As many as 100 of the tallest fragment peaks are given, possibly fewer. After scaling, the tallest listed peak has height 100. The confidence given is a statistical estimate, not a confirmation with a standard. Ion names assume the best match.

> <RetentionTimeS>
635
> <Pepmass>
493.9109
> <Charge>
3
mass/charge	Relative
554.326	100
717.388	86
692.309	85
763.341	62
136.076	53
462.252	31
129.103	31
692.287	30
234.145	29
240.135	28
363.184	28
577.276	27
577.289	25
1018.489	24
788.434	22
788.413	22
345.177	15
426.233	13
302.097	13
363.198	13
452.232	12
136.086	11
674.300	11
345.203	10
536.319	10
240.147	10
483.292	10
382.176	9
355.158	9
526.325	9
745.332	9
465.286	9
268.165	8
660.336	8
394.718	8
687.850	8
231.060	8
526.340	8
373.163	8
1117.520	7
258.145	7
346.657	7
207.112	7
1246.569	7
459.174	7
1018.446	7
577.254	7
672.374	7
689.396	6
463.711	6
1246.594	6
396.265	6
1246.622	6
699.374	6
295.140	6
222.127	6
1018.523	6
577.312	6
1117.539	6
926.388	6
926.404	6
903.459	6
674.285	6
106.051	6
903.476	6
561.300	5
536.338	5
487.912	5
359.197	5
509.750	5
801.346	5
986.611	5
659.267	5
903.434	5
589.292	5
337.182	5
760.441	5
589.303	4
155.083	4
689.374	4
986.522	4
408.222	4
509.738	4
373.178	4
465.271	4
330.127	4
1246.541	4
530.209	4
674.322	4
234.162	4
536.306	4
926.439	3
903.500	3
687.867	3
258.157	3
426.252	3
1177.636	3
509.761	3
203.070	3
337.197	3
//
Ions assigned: 106.051 is y1; 234.145 is y2; 363.184 is y3; 462.252 is y4; 577.289 is y5; 692.309 is y6; 346.657 is y6++; 763.341 is y7; 382.176 is y7++; 926.404 is y8; 463.711 is y8++; 396.265 is b4; 483.292 is b5; 554.326 is b6; 717.388 is b7; 359.197 is b7++; 788.434 is b8; 394.718 is b8++; 903.459 is b9; 452.232 is b9++; 1018.489 is b10; 509.750 is b10++; 1117.539 is b11; 1246.594 is b12; 687.850 is b13++; 345.177 is y3-H2O; 674.300 is y6-H2O; 745.332 is y7-H2O; 373.178 is y7-H2O++; 465.286 is b5-H2O; 536.319 is b6-H2O; 699.374 is b7-H2O; 526.340 is a6; 689.396 is a7; 760.441 is a8; 487.912 is p-H2O+++; 155.083 is int. PG; 203.070 is int. DD-CO; 231.060 is int. DD; 240.135 is int. EK-H2O; 258.145 is int. EK; 268.165 is int. PGL; 302.097 is int. ADD; 330.127 is int. DDV; 426.233 is int. PGLSA; 459.174 is int. DDVE; 589.292 is int. PGLSAY; 136.076 is imm. Y
Candidate: KPGLSAYADDVEKS
Estimated confidence: near certain
Other contenders: none found
Modifications: none | Matched intensity: 69% | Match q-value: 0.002 | Source protein: Ectonucleoside triphosphate diphosphohydrolase 6 (ENTPD6, O75354) | Position in protein: 139-152 | Taxon: Homo sapiens

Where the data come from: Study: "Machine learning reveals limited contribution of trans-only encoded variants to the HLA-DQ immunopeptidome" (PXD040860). The origin of the sample is Homo sapiens. Recorded for this sample: run type: fraction series; strain: IHW09004; material: HLA-homozygous B lymphoblastoid cells; medium: RPMI with 15% fetal bovine serum and sodium pyruvate; extract: HLA-DQ-bound peptides (SPVL3 antibody affinity eluate); fraction: RP-HPLC fraction 18. Peptides analyzed as is, no protease digest. Analysis was carried out on TripleTOF 5600.